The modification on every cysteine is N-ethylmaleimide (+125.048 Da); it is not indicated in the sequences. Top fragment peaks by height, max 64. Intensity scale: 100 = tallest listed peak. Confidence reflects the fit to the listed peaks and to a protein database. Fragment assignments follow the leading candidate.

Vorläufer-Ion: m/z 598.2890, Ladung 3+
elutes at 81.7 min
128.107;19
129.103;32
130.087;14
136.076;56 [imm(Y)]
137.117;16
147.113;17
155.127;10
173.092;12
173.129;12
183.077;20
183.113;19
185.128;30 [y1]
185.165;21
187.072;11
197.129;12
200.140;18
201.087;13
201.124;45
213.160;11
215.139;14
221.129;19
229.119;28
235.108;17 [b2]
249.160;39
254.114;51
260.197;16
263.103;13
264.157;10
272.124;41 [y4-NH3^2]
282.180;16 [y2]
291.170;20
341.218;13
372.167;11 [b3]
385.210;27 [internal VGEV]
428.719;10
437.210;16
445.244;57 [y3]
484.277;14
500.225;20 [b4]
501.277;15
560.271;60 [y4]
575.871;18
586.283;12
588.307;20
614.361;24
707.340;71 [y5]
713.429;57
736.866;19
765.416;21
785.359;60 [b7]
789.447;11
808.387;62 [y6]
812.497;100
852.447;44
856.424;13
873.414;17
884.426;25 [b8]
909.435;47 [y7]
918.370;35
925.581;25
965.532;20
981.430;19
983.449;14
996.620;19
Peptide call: SFHQVGEVTTFDYPR[Label:13C(6)15N(4)] (prob. 99%)
Mods: a heavy SILAC label on R15
Bond coverage: 11 of 14
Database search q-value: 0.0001
Species: Drosophila melanogaster
Order taken from the database: S1-F2, V5-E7

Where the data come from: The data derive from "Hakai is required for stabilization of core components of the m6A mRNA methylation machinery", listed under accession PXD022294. This sample is of Drosophila melanogaster origin. Sample details: strain: S2R+; material: cells; silac mix: Hakai knockdown (heavy) vs lacZ control knockdown (light), forward. The enzyme used for digestion was trypsin. Peptides were fragmented with HCD and the spectra were recorded on Q Exactive Plus.